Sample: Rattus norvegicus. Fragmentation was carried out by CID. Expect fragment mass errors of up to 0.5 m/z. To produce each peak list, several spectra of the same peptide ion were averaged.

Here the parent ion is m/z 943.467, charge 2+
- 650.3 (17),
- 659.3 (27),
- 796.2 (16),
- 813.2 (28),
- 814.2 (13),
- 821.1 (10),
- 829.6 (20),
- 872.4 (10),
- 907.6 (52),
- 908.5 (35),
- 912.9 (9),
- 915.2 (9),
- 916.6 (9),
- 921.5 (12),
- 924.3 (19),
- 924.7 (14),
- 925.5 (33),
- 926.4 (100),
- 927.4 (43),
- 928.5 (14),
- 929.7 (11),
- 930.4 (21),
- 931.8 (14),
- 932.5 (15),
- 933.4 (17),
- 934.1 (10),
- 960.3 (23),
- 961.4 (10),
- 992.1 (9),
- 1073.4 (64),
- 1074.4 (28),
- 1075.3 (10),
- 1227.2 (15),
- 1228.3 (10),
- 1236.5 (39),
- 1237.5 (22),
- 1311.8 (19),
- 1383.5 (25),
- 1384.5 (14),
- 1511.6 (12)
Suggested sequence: NLFQFYFPAVYYASR
Probability: 0.99
Modifications: none | Share of listed intensity explained: 55% | Cleavages seen: 6 of 14 | Protein's organism: Rattus norvegicus
Interpreted peaks: {"b5": 650.3, "y5": 659.3, "b6-NH3": 796.2, "b6": 813.2, "b6 13C": 814.2, "y8": 926.4, "y8 13C": 927.4, "b7": 960.3, "b7 13C": 961.4, "y9": 1073.4, "y9 13C": 1074.4, "y10": 1236.5, "y10 13C": 1237.5, "y11": 1383.5, "y11 13C": 1384.5, "y12": 1511.6}